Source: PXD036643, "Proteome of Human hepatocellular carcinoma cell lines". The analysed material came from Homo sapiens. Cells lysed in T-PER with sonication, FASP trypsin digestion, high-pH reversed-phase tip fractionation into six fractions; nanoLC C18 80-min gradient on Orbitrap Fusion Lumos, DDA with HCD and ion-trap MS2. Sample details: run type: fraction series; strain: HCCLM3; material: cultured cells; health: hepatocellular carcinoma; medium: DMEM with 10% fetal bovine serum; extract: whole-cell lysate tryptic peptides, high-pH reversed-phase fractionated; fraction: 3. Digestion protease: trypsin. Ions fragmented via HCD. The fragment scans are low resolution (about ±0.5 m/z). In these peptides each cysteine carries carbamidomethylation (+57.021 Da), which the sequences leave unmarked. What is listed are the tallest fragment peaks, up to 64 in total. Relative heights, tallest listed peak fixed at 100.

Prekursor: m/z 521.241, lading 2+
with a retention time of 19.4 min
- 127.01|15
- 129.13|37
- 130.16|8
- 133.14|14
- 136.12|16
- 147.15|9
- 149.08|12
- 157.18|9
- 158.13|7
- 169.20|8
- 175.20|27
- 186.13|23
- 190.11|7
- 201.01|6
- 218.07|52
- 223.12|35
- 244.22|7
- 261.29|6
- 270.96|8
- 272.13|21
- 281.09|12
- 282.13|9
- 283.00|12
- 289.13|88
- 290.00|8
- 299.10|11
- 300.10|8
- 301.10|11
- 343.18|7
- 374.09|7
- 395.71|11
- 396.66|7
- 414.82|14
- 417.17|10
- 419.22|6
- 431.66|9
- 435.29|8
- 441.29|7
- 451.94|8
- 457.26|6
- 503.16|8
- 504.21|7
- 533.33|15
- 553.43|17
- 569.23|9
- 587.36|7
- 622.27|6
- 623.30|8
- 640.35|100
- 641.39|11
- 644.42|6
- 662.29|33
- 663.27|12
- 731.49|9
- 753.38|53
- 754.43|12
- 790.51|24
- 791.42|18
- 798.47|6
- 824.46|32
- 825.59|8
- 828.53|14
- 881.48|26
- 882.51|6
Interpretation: CGAISTYNR [99%]
Matched intensity: 51%
Bonds covered: 6 of 8
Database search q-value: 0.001
Source protein: Prostaglandin reductase 1 (PTGR1, Q14914)
Residues: 239-247
Neutral mass: 1040.467 Da
Specificity: one end was not made by the enzyme
Explained peaks:
- 127.01|15 = none
- 129.13|37 = none
- 130.16|8 = none
- 133.14|14 = a1
- 136.12|16 = imm(Y)
- 147.15|9 = none
- 149.08|12 = none
- 157.18|9 = y1-H2O
- 158.13|7 = none
- 169.20|8 = none
- 175.20|27 = y1
- 186.13|23 = none
- 190.11|7 = a2
- 201.01|6 = none
- 218.07|52 = b2
- 223.12|35 = none
- 244.22|7 = none
- 261.29|6 = none
- 270.96|8 = none
- 272.13|21 = y2-NH3 or b3-NH3
- 281.09|12 = none
- 282.13|9 = none
- 283.00|12 = none
- 289.13|88 = b3 or y2
- 290.00|8 = none
- 299.10|11 = none
- 300.10|8 = none
- 301.10|11 = none
- 343.18|7 = none
- 374.09|7 = none
- 395.71|11 = none
- 396.66|7 = none
- 414.82|14 = none
- 417.17|10 = none
- 419.22|6 = none
- 431.66|9 = none
- 435.29|8 = y3-NH3
- 441.29|7 = y8^2
- 451.94|8 = none
- 457.26|6 = none
- 503.16|8 = none
- 504.21|7 = none
- 533.33|15 = none
- 553.43|17 = y4
- 569.23|9 = none
- 587.36|7 = none
- 622.27|6 = y5-H2O
- 623.30|8 = y5-NH3
- 640.35|100 = y5
- 641.39|11 = y5 iso1
- 644.42|6 = none
- 662.29|33 = none
- 663.27|12 = none
- 731.49|9 = none
- 753.38|53 = y6
- 754.43|12 = y6 iso1
- 790.51|24 = none
- 791.42|18 = none
- 798.47|6 = none
- 824.46|32 = y7
- 825.59|8 = y7 iso1
- 828.53|14 = none
- 881.48|26 = y8
- 882.51|6 = y8 iso1